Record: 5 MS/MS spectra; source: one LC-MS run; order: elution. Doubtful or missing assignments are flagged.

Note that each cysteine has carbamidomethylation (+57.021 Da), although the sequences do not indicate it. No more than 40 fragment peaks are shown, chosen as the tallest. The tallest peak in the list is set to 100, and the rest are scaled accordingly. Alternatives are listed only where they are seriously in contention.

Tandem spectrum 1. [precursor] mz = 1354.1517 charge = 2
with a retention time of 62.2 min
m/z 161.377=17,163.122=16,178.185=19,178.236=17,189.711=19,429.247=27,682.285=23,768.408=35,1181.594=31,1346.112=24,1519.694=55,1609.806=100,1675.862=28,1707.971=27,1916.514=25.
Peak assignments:
y4	429.247
y7	768.408
y12	1181.594
y16	1609.806
b6	682.285
Best hit: SFTSQMLSSQPPPHGDLGAPQNPNAK with an M+1 precursor
Est. probability: 60%

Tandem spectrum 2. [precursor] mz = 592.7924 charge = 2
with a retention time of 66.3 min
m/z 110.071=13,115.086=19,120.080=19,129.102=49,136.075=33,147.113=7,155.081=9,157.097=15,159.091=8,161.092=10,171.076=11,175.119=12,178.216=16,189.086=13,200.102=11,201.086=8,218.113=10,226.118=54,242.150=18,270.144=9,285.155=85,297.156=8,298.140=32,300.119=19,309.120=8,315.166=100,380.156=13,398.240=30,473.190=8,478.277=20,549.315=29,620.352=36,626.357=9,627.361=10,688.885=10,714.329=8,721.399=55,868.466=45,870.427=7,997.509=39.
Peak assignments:
y2	218.113
y3	315.166
b2	157.097
b3	285.155
b4	398.240
b8	870.427
y2-H2O	200.102
y2-NH3	201.086
y3-H2O	297.156
y3-NH3	298.140
a2	129.102
internal IDDE	473.190
Best hit: GVQIIDDEPQA
Est. probability: 99%

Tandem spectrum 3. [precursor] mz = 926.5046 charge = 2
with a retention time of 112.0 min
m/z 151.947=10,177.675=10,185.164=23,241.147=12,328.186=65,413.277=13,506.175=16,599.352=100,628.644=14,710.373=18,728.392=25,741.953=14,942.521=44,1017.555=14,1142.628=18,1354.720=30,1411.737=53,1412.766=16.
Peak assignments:
y5	599.352
y6	728.392
y8	942.521
y10	1142.628
y12	1354.720
y13	1411.737
b3	328.186
b7	710.373
a2	185.164
Best hit: IVDIGPDSLTIEPLNQK
Est. probability: 90%

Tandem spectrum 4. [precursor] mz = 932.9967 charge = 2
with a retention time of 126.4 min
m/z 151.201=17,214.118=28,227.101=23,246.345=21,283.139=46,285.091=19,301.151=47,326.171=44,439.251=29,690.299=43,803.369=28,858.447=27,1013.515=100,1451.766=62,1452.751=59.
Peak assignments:
y6	690.299
y7	803.369
y9	1013.515
y13	1451.766
b2	214.118
b3	301.151
b3-H2O	283.139
internal PE	227.101
internal PEV	326.171
Best hit: VNSLPEVLPILN[Deamidated]SDEPK
Est. probability: 80%

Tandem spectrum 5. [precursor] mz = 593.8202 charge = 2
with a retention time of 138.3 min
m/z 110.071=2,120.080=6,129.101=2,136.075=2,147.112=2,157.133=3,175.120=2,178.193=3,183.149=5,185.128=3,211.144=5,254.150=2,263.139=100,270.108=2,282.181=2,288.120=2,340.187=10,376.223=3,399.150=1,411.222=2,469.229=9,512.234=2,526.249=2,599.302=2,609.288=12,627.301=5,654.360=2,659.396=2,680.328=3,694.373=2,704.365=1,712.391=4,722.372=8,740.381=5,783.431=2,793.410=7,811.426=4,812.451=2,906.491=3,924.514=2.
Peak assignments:
y2	263.139
y3	376.223
b2	185.128
b3	282.181
b8	811.426
b9	924.514
b8-H2O	793.410
b9-H2O	906.491
a2	157.133
internal PL-CO	183.149
internal PL	211.144
internal EGT-H2O	270.108
internal EGT	288.120
internal PLE	340.187
internal APLE	411.222
internal PLEE	469.229
internal PLEEG	526.249
internal PLEEGT	627.301
F immonium	120.080
Best hit: IAPLEEGTLPF
Est. probability: 60%

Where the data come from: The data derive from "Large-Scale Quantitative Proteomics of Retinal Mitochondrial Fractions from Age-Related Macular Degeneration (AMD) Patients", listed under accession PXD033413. Organism: Homo sapiens. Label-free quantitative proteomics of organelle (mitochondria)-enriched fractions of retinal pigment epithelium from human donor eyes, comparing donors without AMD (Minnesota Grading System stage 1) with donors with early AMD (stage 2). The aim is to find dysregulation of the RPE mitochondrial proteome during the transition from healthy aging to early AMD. Recorded for this sample: material: retinal pigment epithelium, organelle-enriched fraction; clinical group: no AMD (Minnesota Grading System stage 1). The sample was digested using trypsin. The data come from Orbitrap Fusion Lumos.